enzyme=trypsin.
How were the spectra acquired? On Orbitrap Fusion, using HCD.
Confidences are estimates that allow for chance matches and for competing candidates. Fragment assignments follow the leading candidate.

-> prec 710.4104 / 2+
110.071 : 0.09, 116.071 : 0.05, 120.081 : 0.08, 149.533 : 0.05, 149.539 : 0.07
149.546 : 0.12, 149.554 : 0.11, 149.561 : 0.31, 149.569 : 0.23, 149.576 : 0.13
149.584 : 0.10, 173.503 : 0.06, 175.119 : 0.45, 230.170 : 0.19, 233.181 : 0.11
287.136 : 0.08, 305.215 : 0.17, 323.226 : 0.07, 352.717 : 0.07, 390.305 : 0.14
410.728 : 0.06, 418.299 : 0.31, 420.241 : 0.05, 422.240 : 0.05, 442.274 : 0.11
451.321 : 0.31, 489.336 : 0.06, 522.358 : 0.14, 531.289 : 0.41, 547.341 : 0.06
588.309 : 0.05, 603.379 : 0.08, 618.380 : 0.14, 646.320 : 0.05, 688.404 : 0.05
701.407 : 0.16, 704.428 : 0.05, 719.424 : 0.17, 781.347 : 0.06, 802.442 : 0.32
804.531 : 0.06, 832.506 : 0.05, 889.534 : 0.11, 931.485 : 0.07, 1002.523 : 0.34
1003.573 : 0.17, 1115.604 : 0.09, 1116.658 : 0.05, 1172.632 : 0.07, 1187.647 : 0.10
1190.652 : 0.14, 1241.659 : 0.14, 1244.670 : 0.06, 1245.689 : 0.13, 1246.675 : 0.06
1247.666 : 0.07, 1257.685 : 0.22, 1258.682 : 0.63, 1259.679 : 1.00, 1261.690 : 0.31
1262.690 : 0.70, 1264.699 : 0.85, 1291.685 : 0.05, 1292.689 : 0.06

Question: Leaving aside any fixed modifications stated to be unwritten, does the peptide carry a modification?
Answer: Yes. To be listed: a TMTpro tag on the N-terminus.

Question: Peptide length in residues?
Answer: A total of 10 residues.

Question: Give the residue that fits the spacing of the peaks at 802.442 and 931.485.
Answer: Gap 129.043: glutamate (E), residue mass 129.043.

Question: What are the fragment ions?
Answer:
175.119: y1
287.136: y2-NH3
305.215: whole tag
390.305: a1
418.299: b1
489.336: b2
531.289: y4
588.309: y5
618.380: b3
719.424: b4
802.442: y7
832.506: b5
889.534: b6
931.485: y8
1002.523: y9
1003.573: b7
1116.658: b8
1245.689: b9

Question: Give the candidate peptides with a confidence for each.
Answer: [TMTpro]-IAETLGNIER - 99%

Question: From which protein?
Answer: Cdc42-interacting protein 4 (Trip10, Q8CJ53), residues 447 to 456.

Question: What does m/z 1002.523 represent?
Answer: The ion y9 gives the peak at m/z 1002.523; it corresponds to the last 9 residues (AETLGNIER), charge 1+.

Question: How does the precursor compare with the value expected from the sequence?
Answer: The expected m/z is 710.4100, making the error +0.6 ppm.